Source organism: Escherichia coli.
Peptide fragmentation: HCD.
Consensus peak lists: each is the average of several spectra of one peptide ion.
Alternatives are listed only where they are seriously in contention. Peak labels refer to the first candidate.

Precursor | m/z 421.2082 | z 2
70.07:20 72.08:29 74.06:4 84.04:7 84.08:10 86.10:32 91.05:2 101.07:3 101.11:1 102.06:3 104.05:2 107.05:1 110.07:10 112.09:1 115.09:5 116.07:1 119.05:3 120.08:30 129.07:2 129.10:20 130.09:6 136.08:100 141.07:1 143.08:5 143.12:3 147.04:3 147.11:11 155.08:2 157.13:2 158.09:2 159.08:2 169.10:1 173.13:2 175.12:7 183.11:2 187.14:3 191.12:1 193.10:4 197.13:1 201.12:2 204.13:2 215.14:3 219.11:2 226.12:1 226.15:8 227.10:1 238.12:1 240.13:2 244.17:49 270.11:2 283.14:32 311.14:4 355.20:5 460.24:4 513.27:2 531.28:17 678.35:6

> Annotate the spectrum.
70.07 [immonium P], 84.04 [immonium E-H2O], 84.08 [immonium K-NH3], 101.11 [immonium K], 102.06 [immonium E], 120.08 [immonium F], 129.10 [y1-H2O], 130.09 [y1-NH3], 136.08 [immonium Y], 141.07 [internal AS-H2O], 147.11 [y1], 159.08 [internal AS], 191.12 [internal FA-CO], 219.11 [internal FA], 226.15 [y2-H2O], 227.10 [internal EP], 244.17 [y2], 283.14 [a2], 311.14 [b2], 355.20 [y3-H2O], 460.24 [y4], 513.27 [y5-H2O], 531.28 [y5], 678.35 [y6]

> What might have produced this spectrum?
- YFASEPK, firm

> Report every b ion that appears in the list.
b2.

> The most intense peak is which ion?
Identity of m/z 136.08: immonium Y - the immonium ion of tyrosine.

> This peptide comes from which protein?
Protease 3 (ptrA, P05458), residues 541 to 547.

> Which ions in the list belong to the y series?
y1, y2, y4, y5 and y6.